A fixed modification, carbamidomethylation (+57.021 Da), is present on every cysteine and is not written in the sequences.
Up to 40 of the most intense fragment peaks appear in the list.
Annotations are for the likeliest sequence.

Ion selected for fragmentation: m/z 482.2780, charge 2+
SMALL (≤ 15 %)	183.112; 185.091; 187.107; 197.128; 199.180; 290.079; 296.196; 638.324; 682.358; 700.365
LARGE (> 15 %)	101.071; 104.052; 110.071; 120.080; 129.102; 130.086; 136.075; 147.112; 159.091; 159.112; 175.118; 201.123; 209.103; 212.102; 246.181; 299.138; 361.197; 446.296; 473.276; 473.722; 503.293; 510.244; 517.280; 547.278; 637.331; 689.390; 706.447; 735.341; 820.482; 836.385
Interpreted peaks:
- 147.112: y1 +K
- 246.181: y2 +V
- 446.296: y4 +TV
- 706.447: y6 +FL
- 129.102: y1-18
- 130.086: y1-17
- 700.365: b6-18
- 101.071: a1
- 473.276: precursor-18^2
- 120.080: Imm-F
Best match: QEFLTVVK
Confidence: firm, 98%
PTMs: none; Elemental formula: C45H74N10O13; Calculated monoisotopic mass: 962.5437 Da; Mass error: -2.3 ppm; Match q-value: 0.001; From protein: Bridge-like lipid transfer protein family member 1 (BLTP1, Q2LD37); Residues: 2861-2868; Stretches of unproven order: Q1-E2, F3-L4, T5-V6

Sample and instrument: The sample derives from Homo sapiens. Sample details: material: retinal pigment epithelium, organelle-enriched fraction; clinical group: early AMD (Minnesota Grading System stage 2). Peptides were generated by digestion with trypsin. Run on Orbitrap Fusion Lumos.